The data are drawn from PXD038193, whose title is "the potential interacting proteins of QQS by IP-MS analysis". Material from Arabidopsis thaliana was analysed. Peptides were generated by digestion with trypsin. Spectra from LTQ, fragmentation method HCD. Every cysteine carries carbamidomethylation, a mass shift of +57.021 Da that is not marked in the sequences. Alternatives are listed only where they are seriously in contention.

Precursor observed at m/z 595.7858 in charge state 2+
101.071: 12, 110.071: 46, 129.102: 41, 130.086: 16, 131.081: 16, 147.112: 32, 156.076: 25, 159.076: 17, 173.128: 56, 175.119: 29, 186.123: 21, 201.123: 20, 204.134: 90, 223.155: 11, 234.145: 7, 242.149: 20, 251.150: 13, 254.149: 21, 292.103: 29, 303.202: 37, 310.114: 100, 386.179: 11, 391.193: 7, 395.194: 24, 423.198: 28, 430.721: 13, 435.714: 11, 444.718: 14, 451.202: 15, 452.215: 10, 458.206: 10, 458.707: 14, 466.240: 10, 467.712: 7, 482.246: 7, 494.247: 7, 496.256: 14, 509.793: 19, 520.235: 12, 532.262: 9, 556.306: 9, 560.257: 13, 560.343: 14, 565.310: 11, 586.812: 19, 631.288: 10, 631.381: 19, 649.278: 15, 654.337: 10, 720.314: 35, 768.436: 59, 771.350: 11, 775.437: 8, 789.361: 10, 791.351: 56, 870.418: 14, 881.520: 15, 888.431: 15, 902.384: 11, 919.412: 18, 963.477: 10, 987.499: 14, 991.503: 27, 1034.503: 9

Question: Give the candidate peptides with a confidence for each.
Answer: ASLQAAEETDR [99%]

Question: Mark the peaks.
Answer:
- 101.07: immonium Q
- 131.08: a2
- 159.08: b2
- 175.12: y1
- 254.15: b3-H2O
- 391.19: y3
- 451.20: y8-H2O^2
- 520.24: y4
- 649.28: y5
- 720.31: y6
- 791.35: y7
- 902.38: y8-NH3
- 919.41: y8

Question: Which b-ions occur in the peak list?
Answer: b2.